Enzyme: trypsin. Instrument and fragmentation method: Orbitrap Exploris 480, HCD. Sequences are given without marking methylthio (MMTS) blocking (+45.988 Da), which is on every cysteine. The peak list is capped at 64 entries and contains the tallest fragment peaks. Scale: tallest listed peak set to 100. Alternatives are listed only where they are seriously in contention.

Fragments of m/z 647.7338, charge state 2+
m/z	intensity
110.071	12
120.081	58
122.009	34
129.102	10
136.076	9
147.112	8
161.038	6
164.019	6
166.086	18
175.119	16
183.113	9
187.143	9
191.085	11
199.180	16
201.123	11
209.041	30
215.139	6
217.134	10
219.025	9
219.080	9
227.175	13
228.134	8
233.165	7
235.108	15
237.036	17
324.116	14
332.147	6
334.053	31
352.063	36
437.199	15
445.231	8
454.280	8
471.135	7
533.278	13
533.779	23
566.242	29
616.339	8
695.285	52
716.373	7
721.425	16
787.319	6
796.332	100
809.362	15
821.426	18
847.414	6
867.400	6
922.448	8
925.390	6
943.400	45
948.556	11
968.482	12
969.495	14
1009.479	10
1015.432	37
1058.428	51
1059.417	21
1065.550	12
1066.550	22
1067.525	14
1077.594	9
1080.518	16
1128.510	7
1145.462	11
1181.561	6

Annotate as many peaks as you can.
y1 175.119, y2 324.116, y3 437.199, y4 566.242, y5 695.285, y6 796.332, y7 943.400, y8 1058.428, y9 1145.462, b2 237.036, b3 352.063, y7-H2O 925.390, b2-H2O 219.025, b3-H2O 334.053, a1 122.009, a2 209.041, imm(F) 120.081

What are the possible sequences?
CSDFTEEICR
Reliability: firm, 99%
Other possibilities: n/a

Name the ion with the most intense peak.
m/z 796.332 = y6; the last 6 residues (TEEICR), charge 1+.

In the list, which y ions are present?
y1, y2, y3, y4, y5, y6, y7, y8 and y9.